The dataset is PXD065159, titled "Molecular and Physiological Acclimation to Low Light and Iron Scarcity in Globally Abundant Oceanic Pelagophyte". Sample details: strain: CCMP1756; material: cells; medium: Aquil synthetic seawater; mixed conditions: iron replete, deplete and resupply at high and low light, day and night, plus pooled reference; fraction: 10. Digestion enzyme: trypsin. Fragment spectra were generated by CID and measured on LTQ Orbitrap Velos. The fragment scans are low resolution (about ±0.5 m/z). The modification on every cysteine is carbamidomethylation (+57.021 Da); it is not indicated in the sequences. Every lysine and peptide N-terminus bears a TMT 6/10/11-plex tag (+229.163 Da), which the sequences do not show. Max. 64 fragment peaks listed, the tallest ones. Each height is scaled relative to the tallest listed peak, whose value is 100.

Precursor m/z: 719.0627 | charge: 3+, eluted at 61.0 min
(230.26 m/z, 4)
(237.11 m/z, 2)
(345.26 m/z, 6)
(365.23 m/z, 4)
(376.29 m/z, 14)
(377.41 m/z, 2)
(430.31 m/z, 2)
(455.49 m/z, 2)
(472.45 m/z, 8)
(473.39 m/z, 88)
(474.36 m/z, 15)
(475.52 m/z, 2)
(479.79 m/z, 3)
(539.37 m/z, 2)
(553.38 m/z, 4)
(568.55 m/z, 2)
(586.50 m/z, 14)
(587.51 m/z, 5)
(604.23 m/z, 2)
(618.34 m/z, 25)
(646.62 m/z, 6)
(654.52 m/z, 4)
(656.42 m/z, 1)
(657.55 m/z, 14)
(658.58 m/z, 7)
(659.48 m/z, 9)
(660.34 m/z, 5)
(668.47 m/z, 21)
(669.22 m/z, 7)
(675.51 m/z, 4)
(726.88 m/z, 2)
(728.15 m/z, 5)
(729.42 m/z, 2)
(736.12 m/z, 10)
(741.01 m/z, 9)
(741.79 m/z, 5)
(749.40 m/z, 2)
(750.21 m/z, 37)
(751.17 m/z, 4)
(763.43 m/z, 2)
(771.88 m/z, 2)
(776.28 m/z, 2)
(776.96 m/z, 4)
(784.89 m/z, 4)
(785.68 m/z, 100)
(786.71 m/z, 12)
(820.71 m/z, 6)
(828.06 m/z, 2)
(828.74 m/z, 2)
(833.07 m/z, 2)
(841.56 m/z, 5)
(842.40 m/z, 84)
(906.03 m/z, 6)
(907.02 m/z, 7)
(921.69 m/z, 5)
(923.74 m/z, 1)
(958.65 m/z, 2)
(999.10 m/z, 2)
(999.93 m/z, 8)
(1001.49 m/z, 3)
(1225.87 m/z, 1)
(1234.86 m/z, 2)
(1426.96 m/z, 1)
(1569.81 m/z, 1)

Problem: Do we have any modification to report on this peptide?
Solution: No, none to report.

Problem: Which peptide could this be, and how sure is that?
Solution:
1) DIRDASAFETYALPK	near certain

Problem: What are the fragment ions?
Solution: 376.29 (y1) | 473.39 (y2) | 586.50 (y3) | 657.55 (y4) | 820.71 (y5) | 921.69 (y6) | 906.03 (y14^2) | 345.26 (b1) | 365.23 (b4^2) | 958.65 (b7) | 479.79 (b7^2) | 553.38 (b8^2) | 668.47 (b10^2) | 750.21 (b11^2) | 1569.81 (b12) | 785.68 (b12^2) | 842.40 (b13^2) | 659.48 (b10-H2O^2) | 741.01 (b11-H2O^2) | 833.07 (b13-H2O^2) | 377.41 (y1+i) | 474.36 (y2+i) | 587.51 (y3+i) | 658.58 (y4+i)

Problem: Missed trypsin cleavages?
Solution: n = 1; after R3.